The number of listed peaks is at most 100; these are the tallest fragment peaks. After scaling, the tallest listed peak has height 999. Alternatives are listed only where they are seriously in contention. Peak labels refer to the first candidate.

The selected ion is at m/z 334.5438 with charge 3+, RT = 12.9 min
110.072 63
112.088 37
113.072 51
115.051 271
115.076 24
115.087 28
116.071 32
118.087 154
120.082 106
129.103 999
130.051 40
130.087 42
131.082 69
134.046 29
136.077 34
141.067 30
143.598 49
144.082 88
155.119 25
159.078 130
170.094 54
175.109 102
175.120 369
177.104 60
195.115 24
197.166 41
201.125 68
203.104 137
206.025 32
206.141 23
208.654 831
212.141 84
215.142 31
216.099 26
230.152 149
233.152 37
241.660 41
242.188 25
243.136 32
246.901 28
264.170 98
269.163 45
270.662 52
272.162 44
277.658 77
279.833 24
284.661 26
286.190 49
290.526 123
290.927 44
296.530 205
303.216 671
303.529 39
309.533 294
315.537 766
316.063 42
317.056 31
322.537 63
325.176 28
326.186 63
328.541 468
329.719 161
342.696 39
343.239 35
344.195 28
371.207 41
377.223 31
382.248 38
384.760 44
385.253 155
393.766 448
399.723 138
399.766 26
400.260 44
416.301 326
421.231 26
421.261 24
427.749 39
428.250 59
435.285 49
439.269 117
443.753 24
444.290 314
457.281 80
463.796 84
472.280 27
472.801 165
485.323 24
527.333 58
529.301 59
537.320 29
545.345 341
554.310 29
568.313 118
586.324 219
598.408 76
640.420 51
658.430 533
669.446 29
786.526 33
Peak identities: imm(R-NH3) at 112.088 | y1-H2O at 129.103 | y1-NH3 at 130.087 | y2-NH3++ at 143.598 | y3++ at 208.654 | internal-TK-H2O at 212.141 | internal-LE-CO at 215.142 | b2 at 216.099 | internal-TK at 230.152 | internal-KL at 242.188 | internal-LE at 243.136 | y4-H2O++ at 264.170 | b5-H2O++ at 284.661 | y2-NH3 at 286.190 | y7+++ at 296.530 | y2 at 303.216 | b3-H2O at 326.186 | parent-H2O+++ at 328.541 | y5++ at 329.719 | internal-TKL at 343.239 | b3 at 344.195 | y6-H2O++ at 384.760 | y6-NH3++ at 385.253 | y6++ at 393.766 | y3 at 416.301 | y7-H2O++ at 435.285 | b4-H2O at 439.269 | y7++ at 444.290 | b4 at 457.281 | internal-TKLE at 472.280 | y4-H2O at 527.333 | y4 at 545.345 | b5-H2O at 568.313 | b5 at 586.324 | y5-H2O at 640.420 | y5 at 658.430 | y6 at 786.526
Candidate: NTKLELRK, 0.99
Mods: none | Calculated mass: 1000.6029 Da | Precursor error: +6.6 ppm | Share of listed intensity explained: 59% | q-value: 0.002 | From protein: RNA-binding protein 26 (RBM26, Q5T8P6) | Position in protein: 531-538 | Measured neutral mass: 1000.610 Da

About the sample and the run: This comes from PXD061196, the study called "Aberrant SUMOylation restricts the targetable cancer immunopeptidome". The sample analysed here came from Homo sapiens. Cells lysed in 1% CHAPS; HLA-A/B/C complexes immunopurified with W6/32 antibody, peptides eluted with 1% TFA, C18 desalted; nano-LC-MS/MS data-dependent acquisition on Orbitrap, unspecific Byonic search with netMHCpan binding assignment. Enzyme field: none; sample not digested. The instrument in this experiment was Q Exactive; ions were fragmented by HCD.